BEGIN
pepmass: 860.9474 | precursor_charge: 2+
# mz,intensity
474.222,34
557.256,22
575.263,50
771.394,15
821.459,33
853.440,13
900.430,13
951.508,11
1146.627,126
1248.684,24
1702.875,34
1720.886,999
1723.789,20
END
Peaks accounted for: 474.222 -> b4+ | 557.256 -> b5-H2O+ | 575.263 -> b5+ | 771.394 -> b7+ | 821.459 -> y7+ | 900.430 -> b8+ | 1146.627 -> y10+ | 1720.886 -> precursor+
Match: DTGK[Lactyl]TPVEPEVAIHR
Probability: 0.35
Measured neutral mass: 1719.880 Da

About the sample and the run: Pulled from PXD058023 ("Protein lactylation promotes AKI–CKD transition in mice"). Taxon: Mus musculus. Sample conditions: material: kidney. Proteins were cut into peptides with trypsin. Spectra were acquired on timsTOF Pro. Fragment peaks have been charge-reduced to 1+ wherever their charge could be determined.